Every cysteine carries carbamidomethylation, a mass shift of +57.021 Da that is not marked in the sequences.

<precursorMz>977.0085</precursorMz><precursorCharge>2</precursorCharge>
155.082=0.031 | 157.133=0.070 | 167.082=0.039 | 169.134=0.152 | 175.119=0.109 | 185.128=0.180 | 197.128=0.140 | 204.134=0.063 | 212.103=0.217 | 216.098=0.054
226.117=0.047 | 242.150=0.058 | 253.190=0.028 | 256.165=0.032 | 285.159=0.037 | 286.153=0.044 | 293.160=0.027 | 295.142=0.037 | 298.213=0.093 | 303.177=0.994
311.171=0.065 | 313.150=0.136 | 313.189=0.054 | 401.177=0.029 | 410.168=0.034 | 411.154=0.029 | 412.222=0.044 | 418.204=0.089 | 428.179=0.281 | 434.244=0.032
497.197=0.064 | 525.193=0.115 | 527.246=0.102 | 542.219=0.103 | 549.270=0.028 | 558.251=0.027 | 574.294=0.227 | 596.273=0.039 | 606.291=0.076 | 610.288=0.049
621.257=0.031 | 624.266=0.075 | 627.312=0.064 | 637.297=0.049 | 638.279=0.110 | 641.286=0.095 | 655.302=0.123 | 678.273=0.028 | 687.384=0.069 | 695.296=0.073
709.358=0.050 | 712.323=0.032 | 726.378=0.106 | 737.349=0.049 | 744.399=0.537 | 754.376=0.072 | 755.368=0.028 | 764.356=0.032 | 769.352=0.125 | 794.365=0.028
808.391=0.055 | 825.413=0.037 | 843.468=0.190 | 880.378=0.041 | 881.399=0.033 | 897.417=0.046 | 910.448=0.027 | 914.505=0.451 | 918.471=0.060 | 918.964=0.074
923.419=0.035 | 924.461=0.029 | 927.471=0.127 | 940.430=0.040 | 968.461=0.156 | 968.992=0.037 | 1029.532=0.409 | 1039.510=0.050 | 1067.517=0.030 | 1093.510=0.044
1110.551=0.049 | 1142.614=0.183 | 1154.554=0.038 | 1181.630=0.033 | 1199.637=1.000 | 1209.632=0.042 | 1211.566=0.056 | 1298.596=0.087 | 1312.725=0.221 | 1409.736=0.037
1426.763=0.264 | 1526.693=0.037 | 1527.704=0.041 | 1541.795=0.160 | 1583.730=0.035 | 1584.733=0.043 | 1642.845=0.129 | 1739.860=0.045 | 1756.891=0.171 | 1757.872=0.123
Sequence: VPNTDNLGLDAVGLGVDQR - 99%
Mods: none; Elemental formula: C82H137N25O30; Calculated mass: 1951.9963 Da; Share of listed intensity explained: 73%; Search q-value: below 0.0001
Peak labels: 169.134 = a2, 175.119 = y1, 197.128 = b2, 212.103 = internal PN, 216.098 = internal NT, 286.153 = y2-NH3, 293.160 = b3-H2O, 295.142 = internal PNT-H2O, 303.177 = y2, 311.171 = b3, 313.150 = internal PNT, 401.177 = y3-NH3, 412.222 = b4, 418.204 = y3, 428.179 = internal PNTD, 527.246 = b5, 542.219 = internal PNTDN, 574.294 = y5, 624.266 = b6-NH3, 641.286 = b6, 655.302 = internal PNTDNL, 687.384 = y6, 726.378 = a7, 737.349 = b7-NH3, 744.399 = y7, 754.376 = b7, 794.365 = b8-NH3, 843.468 = y8, 914.505 = y9, 918.471 = y18-H2O^2, 918.964 = y18-NH3^2, 927.471 = y18^2, 1029.532 = y10, 1039.510 = b10, 1093.510 = b11-NH3, 1110.551 = b11, 1142.614 = y11, 1181.630 = y12-H2O, 1199.637 = y12, 1312.725 = y13, 1409.736 = y14-NH3, 1426.763 = y14, 1541.795 = y15, 1642.845 = y16, 1739.860 = y17-NH3, 1756.891 = y17

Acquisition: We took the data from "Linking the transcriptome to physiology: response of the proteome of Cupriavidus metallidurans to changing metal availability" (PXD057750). The sample under study is from Cupriavidus metallidurans CH34. Digestion: trypsin. The mass spectrometer used was Orbitrap Exploris 480, with HCD as the fragmentation method.